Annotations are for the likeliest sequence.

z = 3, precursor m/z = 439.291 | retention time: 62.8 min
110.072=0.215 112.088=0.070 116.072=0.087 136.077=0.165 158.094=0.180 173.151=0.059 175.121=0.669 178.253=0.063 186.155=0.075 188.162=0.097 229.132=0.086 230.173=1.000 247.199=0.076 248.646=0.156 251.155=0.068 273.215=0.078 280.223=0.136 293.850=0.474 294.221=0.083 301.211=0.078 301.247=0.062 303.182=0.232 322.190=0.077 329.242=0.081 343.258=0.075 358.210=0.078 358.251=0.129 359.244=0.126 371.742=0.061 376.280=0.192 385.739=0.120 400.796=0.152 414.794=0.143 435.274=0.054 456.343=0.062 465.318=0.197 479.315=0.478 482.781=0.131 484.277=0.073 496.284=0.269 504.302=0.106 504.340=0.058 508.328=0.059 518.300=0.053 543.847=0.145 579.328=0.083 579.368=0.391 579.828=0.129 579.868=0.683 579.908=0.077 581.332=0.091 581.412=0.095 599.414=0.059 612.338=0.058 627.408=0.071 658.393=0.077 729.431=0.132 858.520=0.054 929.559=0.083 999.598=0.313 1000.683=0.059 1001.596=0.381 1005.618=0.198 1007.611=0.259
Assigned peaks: 230.173: tag ion, 175.121: y1, 479.315: b5(2+), 158.094: y1-NH3, 414.794: b4(2+), 729.431: y7, 358.251: b3(2+), 359.244: y3, 229.132: y2-NH3, 294.221: b1(2+), 658.393: y6, 112.088: imm(R-NH3)
Interpretation: (+229.16)-K(+229.16)AGLEIAR 0.99
Modifications: a TMT 6/10/11-plex tag on the N-terminus and a TMT 6/10/11-plex tag on K1
Protein's organism: Desulfitobacterium hafniense
Order not shown by the fragments: I6-A7

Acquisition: Taxonomy: Desulfitobacterium hafniense DCB-2. Proteins were subjected to digestion with trypsin. For these measurements the instrument was Orbitrap Fusion Lumos and fragmentation was done by HCD.